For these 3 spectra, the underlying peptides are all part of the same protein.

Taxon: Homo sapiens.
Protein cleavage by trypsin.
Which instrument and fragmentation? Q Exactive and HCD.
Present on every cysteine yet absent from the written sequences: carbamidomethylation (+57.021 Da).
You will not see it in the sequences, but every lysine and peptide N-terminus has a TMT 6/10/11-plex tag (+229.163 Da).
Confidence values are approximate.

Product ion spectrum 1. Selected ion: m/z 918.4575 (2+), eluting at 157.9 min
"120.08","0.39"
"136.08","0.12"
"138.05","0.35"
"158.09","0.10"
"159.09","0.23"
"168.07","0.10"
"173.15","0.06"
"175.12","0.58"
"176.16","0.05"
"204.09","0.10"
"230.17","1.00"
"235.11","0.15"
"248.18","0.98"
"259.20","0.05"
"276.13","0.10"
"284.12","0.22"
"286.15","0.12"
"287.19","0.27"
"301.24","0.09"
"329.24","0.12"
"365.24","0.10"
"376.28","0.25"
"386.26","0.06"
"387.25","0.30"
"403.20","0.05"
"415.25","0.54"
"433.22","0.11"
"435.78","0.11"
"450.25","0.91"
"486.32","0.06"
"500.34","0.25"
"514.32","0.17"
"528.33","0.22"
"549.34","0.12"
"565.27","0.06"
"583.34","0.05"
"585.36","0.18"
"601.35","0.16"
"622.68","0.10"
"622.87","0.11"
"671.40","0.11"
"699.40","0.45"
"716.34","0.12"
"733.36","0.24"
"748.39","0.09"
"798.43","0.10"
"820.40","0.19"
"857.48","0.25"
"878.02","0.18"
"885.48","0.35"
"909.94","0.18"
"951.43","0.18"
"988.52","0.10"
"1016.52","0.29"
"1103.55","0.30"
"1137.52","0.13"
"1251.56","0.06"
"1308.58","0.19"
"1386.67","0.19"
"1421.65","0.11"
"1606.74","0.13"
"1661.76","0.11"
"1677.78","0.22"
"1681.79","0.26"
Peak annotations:
* 120.08 = imm. F
* 158.09 = y1-NH3
* 159.09 = imm. W
* 175.12 = y1
* 230.17 = tag ion
* 259.20 = a1
* 276.13 = int FQ
* 284.12 = int PAD
* 286.15 = y2-NH3
* 287.19 = b1
* 387.25 = a2
* 415.25 = b2
* 433.22 = y3-NH3
* 450.25 = y3
* 500.34 = a3
* 528.33 = b3
* 565.27 = y4
* 585.36 = b4
* 671.40 = a5
* 699.40 = b5
* 716.34 = y6-NH3
* 733.36 = y6
* 820.40 = y7
* 857.48 = a6
* 885.48 = b6
* 909.94 = prec-NH3++
* 951.43 = y8
* 988.52 = a7
* 1016.52 = b7
* 1103.55 = b8
* 1137.52 = y9
* 1251.56 = y10
* 1308.58 = y11
* 1386.67 = b11
* 1421.65 = y12
Candidates, best first:
1) GQLGNWMSPADFQR [99%]

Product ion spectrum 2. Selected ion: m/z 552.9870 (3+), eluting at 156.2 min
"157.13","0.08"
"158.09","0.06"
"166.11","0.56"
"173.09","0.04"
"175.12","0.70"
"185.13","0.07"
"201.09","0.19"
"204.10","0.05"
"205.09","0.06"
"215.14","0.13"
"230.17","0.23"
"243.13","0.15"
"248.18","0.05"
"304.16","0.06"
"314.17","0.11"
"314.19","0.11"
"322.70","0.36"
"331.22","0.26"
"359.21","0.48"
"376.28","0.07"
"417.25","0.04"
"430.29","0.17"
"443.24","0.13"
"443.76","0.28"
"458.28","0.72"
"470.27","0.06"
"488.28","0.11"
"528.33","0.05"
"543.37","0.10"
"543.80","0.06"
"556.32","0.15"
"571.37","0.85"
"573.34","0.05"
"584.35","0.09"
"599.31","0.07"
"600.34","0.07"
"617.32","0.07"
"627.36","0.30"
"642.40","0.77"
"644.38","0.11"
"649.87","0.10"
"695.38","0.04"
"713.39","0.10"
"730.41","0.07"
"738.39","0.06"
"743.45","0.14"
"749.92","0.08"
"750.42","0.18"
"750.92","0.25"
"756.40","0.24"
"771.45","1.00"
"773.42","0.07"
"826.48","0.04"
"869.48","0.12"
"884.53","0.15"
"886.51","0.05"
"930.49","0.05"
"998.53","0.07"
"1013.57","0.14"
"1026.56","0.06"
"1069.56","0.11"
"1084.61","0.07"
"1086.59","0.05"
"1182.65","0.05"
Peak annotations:
* 157.13 = int LA-CO
* 158.09 = y1-NH3
* 166.11 = y2++
* 173.09 = int AE-CO
* 175.12 = y1
* 185.13 = int LA
* 201.09 = int AE
* 215.14 = int EL-CO
* 230.17 = tag ion
* 243.13 = int EL
* 314.17 = int LAE
* 314.19 = y2-NH3
* 322.70 = y5++
* 331.22 = y2
* 359.21 = b1
* 430.29 = a2
* 443.24 = y3-NH3
* 443.76 = y7++
* 458.28 = b2
* 470.27 = int ALER
* 543.37 = a3
* 543.80 = y9++
* 556.32 = y4-NH3
* 571.37 = b3
* 573.34 = y4
* 600.34 = y10++
* 627.36 = y5-NH3
* 642.40 = b4
* 644.38 = y5
* 649.87 = y11++
* 743.45 = a5
* 756.40 = y6-NH3
* 771.45 = b5
* 773.42 = y6
* 869.48 = y7-NH3
* 884.53 = b6
* 886.51 = y7
* 998.53 = y8-NH3
* 1013.57 = b7
* 1069.56 = y9-NH3
* 1084.61 = b8
* 1086.59 = y9
* 1182.65 = y10-NH3
Candidates, best first:
1) EVLAELEALERR [99%]

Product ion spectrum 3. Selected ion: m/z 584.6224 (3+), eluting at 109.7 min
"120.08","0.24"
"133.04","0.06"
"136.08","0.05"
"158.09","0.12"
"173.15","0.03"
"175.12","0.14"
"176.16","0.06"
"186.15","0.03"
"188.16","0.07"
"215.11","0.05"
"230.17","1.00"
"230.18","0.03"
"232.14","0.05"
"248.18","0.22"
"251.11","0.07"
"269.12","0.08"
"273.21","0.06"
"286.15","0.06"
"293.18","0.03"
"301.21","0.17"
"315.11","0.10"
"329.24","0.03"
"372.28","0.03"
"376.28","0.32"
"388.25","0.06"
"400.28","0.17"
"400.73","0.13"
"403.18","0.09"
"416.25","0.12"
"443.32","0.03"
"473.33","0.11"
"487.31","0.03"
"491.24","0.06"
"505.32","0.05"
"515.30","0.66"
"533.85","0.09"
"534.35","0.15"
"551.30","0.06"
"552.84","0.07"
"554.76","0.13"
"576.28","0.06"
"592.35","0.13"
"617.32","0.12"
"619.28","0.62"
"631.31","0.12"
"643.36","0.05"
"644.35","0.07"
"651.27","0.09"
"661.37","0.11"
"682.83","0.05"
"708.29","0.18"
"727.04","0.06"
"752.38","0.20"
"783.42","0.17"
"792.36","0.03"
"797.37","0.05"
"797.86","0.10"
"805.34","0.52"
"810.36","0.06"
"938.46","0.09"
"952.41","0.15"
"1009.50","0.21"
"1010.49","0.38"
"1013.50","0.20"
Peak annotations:
* 120.08 = imm. F
* 133.04 = imm. C(cam)
* 158.09 = y1-NH3
* 175.12 = y1
* 215.11 = y2-NH3
* 230.17 = tag ion
* 232.14 = y2
* 273.21 = a1
* 286.15 = int ER
* 301.21 = b1
* 315.11 = int PGC
* 372.28 = a2
* 400.28 = b2
* 400.73 = b5++
* 403.18 = y7++
* 487.31 = a3
* 491.24 = y4
* 515.30 = b3
* 551.30 = b8++
* 554.76 = y9++
* 619.28 = y10++
* 631.31 = b9++
* 644.35 = b4
* 651.27 = y5
* 708.29 = y6
* 783.42 = b5-NH3
* 805.34 = y7
* 952.41 = y8
Candidates, best first:
1) AVDERFPGCMQGR [99%]

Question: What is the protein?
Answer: Phosphoenolpyruvate carboxykinase [GTP], mitochondrial (PCK2, Q16822).

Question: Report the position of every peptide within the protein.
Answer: GQLGNWMSPADFQR (129-142), AVDERFPGCMQGR (143-155), EVLAELEALERR (625-636).

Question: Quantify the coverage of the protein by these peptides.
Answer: 6%, that is 39 of 640 residues.